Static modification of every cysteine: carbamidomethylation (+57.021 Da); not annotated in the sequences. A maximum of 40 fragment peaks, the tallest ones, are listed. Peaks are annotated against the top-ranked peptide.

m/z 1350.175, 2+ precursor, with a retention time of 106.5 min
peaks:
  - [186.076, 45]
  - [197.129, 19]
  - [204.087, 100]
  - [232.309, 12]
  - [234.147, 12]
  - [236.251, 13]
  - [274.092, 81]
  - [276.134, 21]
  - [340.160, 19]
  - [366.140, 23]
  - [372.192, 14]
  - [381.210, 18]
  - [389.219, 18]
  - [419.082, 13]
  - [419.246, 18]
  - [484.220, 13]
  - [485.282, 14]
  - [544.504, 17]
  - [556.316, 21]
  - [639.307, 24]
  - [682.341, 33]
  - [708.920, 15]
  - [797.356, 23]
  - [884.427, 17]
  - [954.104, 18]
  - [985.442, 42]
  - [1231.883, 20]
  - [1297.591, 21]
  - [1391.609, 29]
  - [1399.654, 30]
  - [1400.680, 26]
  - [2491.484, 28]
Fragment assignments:
- y2, 234.147
- b2, 276.134
- b3-NH3, 372.192
- y3, 381.210
- b3, 389.219
- b4-NH3, 485.282
- b5-NH3, 556.316
- y6, 682.341
- y7, 797.356
- y9, 985.442
- y13, 1399.654
Potential peptides:
1) QFLLAAEAIDDIPFGITSN(deam)SDVFSK (prob. 90%)
PTMs: deamidation on N19 | Calculated monoisotopic mass: 2698.3378 Da | Explained intensity: 30% | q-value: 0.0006

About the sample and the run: Species sampled: Ovis aries. Experimental condition: material: primary lymphatic muscle cells (cultured); medium: DMEM high glucose with 10% fetal bovine serum; pooling: cells pooled from three sheep by leg of origin. The enzyme used for digestion was trypsin. Mass spectrometer used: Q Exactive.